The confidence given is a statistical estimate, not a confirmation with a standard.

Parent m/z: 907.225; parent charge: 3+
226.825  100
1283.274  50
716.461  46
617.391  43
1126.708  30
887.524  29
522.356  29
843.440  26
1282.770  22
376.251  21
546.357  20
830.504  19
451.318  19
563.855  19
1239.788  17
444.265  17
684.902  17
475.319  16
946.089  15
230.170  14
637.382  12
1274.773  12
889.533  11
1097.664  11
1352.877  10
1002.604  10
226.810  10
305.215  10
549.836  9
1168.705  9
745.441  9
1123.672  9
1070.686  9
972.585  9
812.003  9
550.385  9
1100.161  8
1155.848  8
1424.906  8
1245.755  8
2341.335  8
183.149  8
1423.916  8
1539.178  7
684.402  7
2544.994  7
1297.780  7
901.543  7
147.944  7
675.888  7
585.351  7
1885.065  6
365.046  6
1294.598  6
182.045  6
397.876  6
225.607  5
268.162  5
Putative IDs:
- [TMTpro]-AVAAVNGPIAQALIGK[TMTpro]DAK[TMTpro] (prob. 50%)
- [TMTpro]-AVAAVNGPIAQAILGK[TMTpro]DAK[TMTpro] (prob. 50%)
These differ only by I and L, which have the same mass.
Neutral mass: 2718.653 Da
Ions assigned, assuming the first: 451.32 (y1) | 522.36 (y2) | 637.38 (y3) | 1126.71 (y5) | 563.86 (y5++) | 1239.79 (y6) | 1352.88 (y7) | 1423.92 (y8) | 812.00 (y10++) | 1002.60 (y14++) | 376.25 (b1) | 475.32 (b2) | 546.36 (b3) | 617.39 (b4) | 716.46 (b5) | 830.50 (b6) | 887.52 (b7) | 1097.66 (b9) | 1168.71 (b10) | 901.54 (prec-NH3+++) | 305.22 (whole tag)

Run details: Peptides were produced with trypsin as the protease. Spectrometer: Orbitrap Fusion Lumos.